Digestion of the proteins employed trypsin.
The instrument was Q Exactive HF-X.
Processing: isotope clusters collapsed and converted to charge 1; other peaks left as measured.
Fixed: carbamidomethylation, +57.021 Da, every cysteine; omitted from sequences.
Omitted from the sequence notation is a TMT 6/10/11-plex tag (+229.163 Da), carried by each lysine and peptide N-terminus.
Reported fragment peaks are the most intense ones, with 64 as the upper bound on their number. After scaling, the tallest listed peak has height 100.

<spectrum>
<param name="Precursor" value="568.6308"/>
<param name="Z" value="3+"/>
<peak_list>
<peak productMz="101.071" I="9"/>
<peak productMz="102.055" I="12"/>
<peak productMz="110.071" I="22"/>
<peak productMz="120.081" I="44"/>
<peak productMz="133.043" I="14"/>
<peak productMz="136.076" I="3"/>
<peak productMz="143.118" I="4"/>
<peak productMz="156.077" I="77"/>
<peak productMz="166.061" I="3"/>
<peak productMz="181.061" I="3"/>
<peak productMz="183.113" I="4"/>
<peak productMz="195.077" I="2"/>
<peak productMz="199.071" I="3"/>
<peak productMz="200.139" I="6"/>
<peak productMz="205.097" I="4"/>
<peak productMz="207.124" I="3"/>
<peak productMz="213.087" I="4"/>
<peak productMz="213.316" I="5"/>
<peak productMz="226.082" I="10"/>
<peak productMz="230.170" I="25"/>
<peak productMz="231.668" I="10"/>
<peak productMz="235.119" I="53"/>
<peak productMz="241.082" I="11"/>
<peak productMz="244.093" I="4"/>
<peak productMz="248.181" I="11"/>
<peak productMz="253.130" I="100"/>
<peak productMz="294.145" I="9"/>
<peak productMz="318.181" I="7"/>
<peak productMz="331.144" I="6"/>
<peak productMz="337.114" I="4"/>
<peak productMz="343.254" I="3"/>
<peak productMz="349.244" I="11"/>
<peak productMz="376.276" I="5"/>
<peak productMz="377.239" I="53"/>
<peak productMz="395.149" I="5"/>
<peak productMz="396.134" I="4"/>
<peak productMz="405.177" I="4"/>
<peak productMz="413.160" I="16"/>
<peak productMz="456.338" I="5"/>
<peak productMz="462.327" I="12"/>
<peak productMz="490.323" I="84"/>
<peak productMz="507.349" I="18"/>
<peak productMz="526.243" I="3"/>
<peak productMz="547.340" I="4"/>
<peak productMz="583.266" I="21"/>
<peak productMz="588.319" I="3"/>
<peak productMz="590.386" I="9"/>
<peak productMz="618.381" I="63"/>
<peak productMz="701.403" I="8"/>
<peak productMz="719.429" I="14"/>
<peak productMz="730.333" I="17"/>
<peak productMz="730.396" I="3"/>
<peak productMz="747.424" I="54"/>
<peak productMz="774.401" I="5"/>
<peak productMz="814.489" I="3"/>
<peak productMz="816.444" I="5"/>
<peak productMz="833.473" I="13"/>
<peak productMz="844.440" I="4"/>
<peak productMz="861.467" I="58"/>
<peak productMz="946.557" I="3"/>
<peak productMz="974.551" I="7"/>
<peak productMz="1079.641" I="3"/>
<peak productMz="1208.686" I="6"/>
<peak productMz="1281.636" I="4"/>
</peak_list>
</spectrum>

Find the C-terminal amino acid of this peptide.
Histidine, written H.

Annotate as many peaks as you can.
Q immonium (101.07); E immonium (102.06); H immonium (110.07); F immonium (120.08); C(cam) immonium (133.04); y1 (156.08); int(FG) (205.10); int(EN-H2O) (226.08); tag ion (230.17); y2-H2O (235.12); int(EN) (244.09); y2 (253.13); int(IFG) (318.18); int(GIC) (331.14); a1 (349.24); b1 (377.24); y3-H2O (395.15); y3 (413.16); a2 (462.33); b2 (490.32); y4 (526.24); y5 (583.27); a3 (590.39); b3 (618.38); a4 (719.43); y6 (730.33); b4-NH3 (730.40); b4 (747.42); a5 (833.47); b5-NH3 (844.44); b5 (861.47); a6 (946.56); b6 (974.55)

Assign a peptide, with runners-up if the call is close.
FIQENIFGICPH
Est. probability: 99%
Alternative assignments: n/a

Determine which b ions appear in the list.
b1, b2, b3, b4, b5 and b6.

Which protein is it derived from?
Protein disulfide-isomerase A3 (PDIA3, P30101), residues 235 to 246.